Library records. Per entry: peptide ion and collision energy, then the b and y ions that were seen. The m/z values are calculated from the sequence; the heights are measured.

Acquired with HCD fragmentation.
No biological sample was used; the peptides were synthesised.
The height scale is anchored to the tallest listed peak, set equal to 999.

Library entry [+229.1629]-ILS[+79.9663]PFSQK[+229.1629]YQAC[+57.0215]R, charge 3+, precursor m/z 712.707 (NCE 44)
> 343.25, Intensität 999 "b1"
> 175.12, Intensität 390 "y1"
> 456.34, Intensität 350 "b2"
> 406.19, Intensität 100 "y3"
> 697.31, Intensität 80 "y5"
> 757.39, Intensität 80 "y10(2+)"
> 335.15, Intensität 60 "y2"
> 534.25, Intensität 50 "y4"
> 635.33, Intensität 30 "y8(2+)"
> 1054.57, Intensität 20 "y6"
> 1182.63, Intensität 20 "y7"
> 1269.66, Intensität 20 "y8"
> 1513.78, Intensität 20 "y10"

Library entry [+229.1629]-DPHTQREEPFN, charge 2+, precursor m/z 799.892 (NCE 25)
> 791.37, Intensität 999 "y6"
> 345.20, Intensität 265 "b1"
> 1254.59, Intensität 98 "y10"
> 611.80, Intensität 80 "b8(2+)"
> 733.86, Intensität 37 "b10(2+)"
> 627.80, Intensität 29 "y10(2+)"
> 377.18, Intensität 21 "y3"
> 547.28, Intensität 11 "b7(2+)"
> 660.33, Intensität 11 "b9(2+)"
> 579.31, Intensität 8 "b3"
> 482.76, Intensität 5 "b6(2+)"
> 919.43, Intensität 5 "y7"
> 1020.47, Intensität 5 "y8"
> 1222.60, Intensität 5 "b8"

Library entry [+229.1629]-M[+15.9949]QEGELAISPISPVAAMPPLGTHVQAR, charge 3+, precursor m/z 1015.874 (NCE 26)
> 1075.60, Intensität 999 "y10"
> 538.30, Intensität 714 "y10(2+)"
> 1117.58, Intensität 357 "b8"
> 1204.61, Intensität 309 "b9"
> 1004.49, Intensität 143 "b7"
> 1206.64, Intensität 143 "y11"
> 921.51, Intensität 119 "y18(2+)"
> 772.92, Intensität 95 "y15(2+)"
> 978.55, Intensität 95 "y9"
> 1414.74, Intensität 95 "b11"
> 603.82, Intensität 71 "y11(2+)"
> 816.44, Intensität 71 "y16(2+)"
> 933.45, Intensität 71 "b6"
> 1277.68, Intensität 71 "y12"
> 1501.78, Intensität 71 "b12"
> 1544.84, Intensität 71 "y15"
> 674.86, Intensität 48 "y13(2+)"
> 768.41, Intensität 48 "y7"
> 820.37, Intensität 48 "b5"
> 965.02, Intensität 48 "y19(2+)"
> 1348.72, Intensität 48 "y13"
> 374.21, Intensität 24 "y3"
> 724.40, Intensität 24 "y14(2+)"

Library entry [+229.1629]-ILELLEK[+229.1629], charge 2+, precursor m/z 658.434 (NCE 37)
> 973.61, Intensität 999 "y6"
> 343.25, Intensität 969 "b1"
> 585.38, Intensität 889 "b3"
> 376.28, Intensität 669 "y1"
> 698.46, Intensität 589 "b4"
> 618.40, Intensität 539 "y3"
> 860.53, Intensität 529 "y5"
> 505.32, Intensität 509 "y2"
> 731.49, Intensität 509 "y4"
> 456.34, Intensität 500 "b2"
> 811.55, Intensität 430 "b5"
> 940.59, Intensität 340 "b6"
> 487.31, Intensität 30 "y6(2+)"

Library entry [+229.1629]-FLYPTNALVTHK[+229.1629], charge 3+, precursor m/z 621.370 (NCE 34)
> 614.38, Intensität 999 "y3"
> 376.28, Intensität 929 "y1"
> 307.69, Intensität 799 "y3(2+)"
> 513.33, Intensität 799 "y2"
> 653.39, Intensität 779 "b3"
> 257.17, Intensität 769 "y2(2+)"
> 713.45, Intensität 430 "y4"
> 357.23, Intensität 300 "y4(2+)"
> 1036.57, Intensität 280 "b7"
> 490.32, Intensität 260 "b2"
> 413.77, Intensität 140 "y5(2+)"
> 1149.65, Intensität 140 "b8"
> 851.49, Intensität 120 "b5"
> 965.53, Intensität 110 "b6"
> 826.53, Intensität 100 "y5"
> 377.24, Intensität 90 "b1"
> 449.29, Intensität 70 "y6(2+)"
> 605.36, Intensität 70 "y9(2+)"
> 506.31, Intensität 40 "y7(2+)"
> 1248.72, Intensität 40 "b9"
> 897.57, Intensität 30 "y6"
> 686.89, Intensität 20 "y10(2+)"
> 743.92, Intensität 20 "b11(2+)"
> 1011.61, Intensität 20 "y7"
> 1209.72, Intensität 20 "y9"
> 1349.77, Intensität 20 "b10"
> 1112.66, Intensität 10 "y8"

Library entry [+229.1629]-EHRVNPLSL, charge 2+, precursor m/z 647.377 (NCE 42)
> 481.77, Intensität 999 "b6(2+)"
> 433.25, Intensität 907 "b5(2+)"
> 359.21, Intensität 553 "b1"
> 935.54, Intensität 522 "y8"
> 538.31, Intensität 384 "b7(2+)"
> 496.27, Intensität 338 "b2"
> 865.48, Intensität 246 "b5"
> 219.13, Intensität 215 "y2"
> 468.27, Intensität 184 "y8(2+)"
> 581.83, Intensität 184 "b8(2+)"
> 110.07, Intensität 154 "immonium H"
> 652.37, Intensität 123 "b3"
> 429.27, Intensität 108 "y4"
> 132.10, Intensität 92 "y1"
> 376.22, Intensität 92 "b4(2+)"
> 798.48, Intensität 92 "y7"
> 332.22, Intensität 61 "y3"
> 751.44, Intensität 46 "b4"

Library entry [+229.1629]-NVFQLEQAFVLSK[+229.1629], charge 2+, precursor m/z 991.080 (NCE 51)
> 344.21, Intensität 999 "b1"
> 443.28, Intensität 410 "b2"
> 590.35, Intensität 220 "b3"
> 718.41, Intensität 170 "b4"
> 463.31, Intensität 80 "y2"
> 376.28, Intensität 70 "y1"
> 576.39, Intensität 30 "y3"
> 831.49, Intensität 30 "b5"
> 960.54, Intensität 30 "b6"

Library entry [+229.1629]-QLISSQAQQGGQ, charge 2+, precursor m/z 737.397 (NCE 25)
> 1085.62, Intensität 999 "b8"
> 389.18, Intensität 959 "y4"
> 584.40, Intensität 959 "b3"
> 957.56, Intensität 819 "b7"
> 886.52, Intensität 699 "b6"
> 261.12, Intensität 669 "y3"
> 147.08, Intensität 649 "y1"
> 1213.67, Intensität 470 "b9"
> 671.43, Intensität 390 "b4"
> 204.10, Intensität 350 "y2"
> 517.24, Intensität 270 "y5"
> 588.27, Intensität 240 "y6"
> 471.31, Intensität 220 "b2"
> 758.46, Intensität 220 "b5"
> 1327.72, Intensität 170 "b11"
> 1270.70, Intensität 140 "b10"
> 358.23, Intensität 120 "b1"
> 890.40, Intensität 100 "y9"
> 716.33, Intensität 50 "y7"
> 803.36, Intensität 40 "y8"
> 1003.48, Intensität 20 "y10"

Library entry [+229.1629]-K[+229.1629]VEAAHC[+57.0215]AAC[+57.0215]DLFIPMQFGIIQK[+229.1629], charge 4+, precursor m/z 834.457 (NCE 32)
> 966.50, Intensität 999 "b13(2+)"
> 557.95, Intensität 899 "b11(3+)"
> 1023.04, Intensität 829 "b14(2+)"
> 892.96, Intensität 599 "b12(2+)"
> 504.33, Intensität 589 "y2"
> 595.64, Intensität 579 "b12(3+)"
> 617.42, Intensität 559 "y3"
> 836.42, Intensität 549 "b11(2+)"
> 376.28, Intensität 400 "y1"
> 1290.74, Intensität 390 "y9"
> 787.52, Intensität 350 "y5"
> 645.88, Intensität 280 "y9(2+)"
> 934.59, Intensität 260 "y6"
> 644.67, Intensität 200 "b13(3+)"
> 698.89, Intensität 110 "b9(2+)"
> 663.37, Intensität 90 "b8(2+)"
> 730.50, Intensität 80 "y4"
> 1062.65, Intensität 80 "y7"
> 778.91, Intensität 70 "b10(2+)"
> 627.86, Intensität 60 "b7(2+)"
> 682.36, Intensität 60 "b14(3+)"
> 1193.69, Intensität 60 "y8"
> 442.58, Intensität 50 "b8(3+)"
> 547.84, Intensität 50 "b6(2+)"
> 309.21, Intensität 40 "y3(2+)"
> 519.61, Intensität 40 "b10(3+)"
> 531.83, Intensität 40 "y7(2+)"
> 702.42, Intensität 40 "y10(2+)"
> 418.91, Intensität 30 "b7(3+)"
> 957.61, Intensität 30 "b5"
> 1094.67, Intensität 30 "b6"
> 1137.09, Intensität 30 "b16(2+)"
> 1201.12, Intensität 30 "b17(2+)"
> 365.75, Intensität 20 "y4(2+)"
> 466.26, Intensität 20 "b9(3+)"
> 467.80, Intensität 20 "y6(2+)"

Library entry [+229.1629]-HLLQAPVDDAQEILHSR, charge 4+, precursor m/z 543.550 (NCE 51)
> 367.23, Intensität 999 "b1"
> 480.31, Intensität 639 "b2"
> 593.40, Intensität 280 "b3"
> 175.12, Intensität 180 "y1"
> 399.21, Intensität 160 "y3"
> 512.29, Intensität 160 "y4"
> 262.15, Intensität 140 "y2"
> 625.38, Intensität 100 "y5"
> 721.46, Intensität 90 "b4"
> 361.23, Intensität 70 "b4(2+)"
> 754.42, Intensität 70 "y6"
> 953.52, Intensität 50 "y8"
> 184.12, Intensität 40 "b1(2+)"
> 792.49, Intensität 40 "b5"
> 240.66, Intensität 30 "b2(2+)"
> 297.20, Intensität 30 "b3(2+)"
> 396.75, Intensität 30 "b5(2+)"
> 882.48, Intensität 30 "y7"
> 1183.57, Intensität 30 "y10"
> 1068.54, Intensität 20 "y9"
> 477.26, Intensität 10 "y8(2+)"
> 1282.64, Intensität 10 "y11"